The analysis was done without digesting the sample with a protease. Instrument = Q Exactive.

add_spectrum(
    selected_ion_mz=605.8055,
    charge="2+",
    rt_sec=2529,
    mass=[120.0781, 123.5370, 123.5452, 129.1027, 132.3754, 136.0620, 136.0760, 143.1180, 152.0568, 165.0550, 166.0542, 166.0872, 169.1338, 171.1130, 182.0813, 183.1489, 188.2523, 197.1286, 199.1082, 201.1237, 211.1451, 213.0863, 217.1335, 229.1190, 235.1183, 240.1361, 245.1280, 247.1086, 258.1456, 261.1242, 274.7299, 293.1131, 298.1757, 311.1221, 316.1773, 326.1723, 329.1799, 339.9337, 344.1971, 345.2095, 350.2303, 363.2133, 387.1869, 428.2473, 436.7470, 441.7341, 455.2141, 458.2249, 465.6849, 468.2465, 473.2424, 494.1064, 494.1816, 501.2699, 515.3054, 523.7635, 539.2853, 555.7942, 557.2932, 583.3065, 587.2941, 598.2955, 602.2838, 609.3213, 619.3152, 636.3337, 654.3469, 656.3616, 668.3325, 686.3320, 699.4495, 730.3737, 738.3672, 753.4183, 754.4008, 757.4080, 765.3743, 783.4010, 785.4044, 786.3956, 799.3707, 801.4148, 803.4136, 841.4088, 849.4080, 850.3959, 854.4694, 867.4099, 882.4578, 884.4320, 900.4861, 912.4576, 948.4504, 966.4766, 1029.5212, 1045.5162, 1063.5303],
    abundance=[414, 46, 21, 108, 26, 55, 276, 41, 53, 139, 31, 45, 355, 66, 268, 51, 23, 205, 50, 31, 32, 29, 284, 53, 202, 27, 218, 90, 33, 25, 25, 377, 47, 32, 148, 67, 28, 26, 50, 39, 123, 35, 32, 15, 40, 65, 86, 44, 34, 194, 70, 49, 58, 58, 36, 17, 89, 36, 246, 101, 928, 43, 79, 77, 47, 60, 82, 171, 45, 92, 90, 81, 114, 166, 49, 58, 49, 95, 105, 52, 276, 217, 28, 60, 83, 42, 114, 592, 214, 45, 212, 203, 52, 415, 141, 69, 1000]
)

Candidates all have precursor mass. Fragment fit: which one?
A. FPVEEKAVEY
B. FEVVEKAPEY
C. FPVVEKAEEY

A, sequence FPVEEKAVEY.

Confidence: very strong, 99%
Fragment annotation:
y9	1063.5303
y7	867.4099
y8	966.4766
immonium F	120.0781
y2-H2O	293.1131
PV-CO internal	169.1338
a2	217.1335
immonium Y	136.0760
y1	182.0813
b2	245.1280
b7	801.4148
b8	900.4861
PV internal	197.1286
b9	1029.5212
y6	738.3672
PVEEK internal	583.3065
b7-H2O	783.4010
PVEE internal	455.2141
y7-H2O	849.4080
PVEEKA internal	654.3469
b6	730.3737
b5	602.2838
y5	609.3213
b4	473.2424
y9-H2O	1045.5162
PVE internal	326.1723
AV internal	171.1130
b8-H2O++	441.7341
VE internal	229.1190
b3	344.1971
EEKA internal	458.2249
y7-NH3	850.3959
AV-CO internal	143.1180
EK internal	258.1456
y2	311.1221
EEK internal	387.1869
VE-CO internal	201.1237
EKA internal	329.1799
EK-H2O internal	240.1361
y9-NH3++	523.7635
EKAV internal	428.2473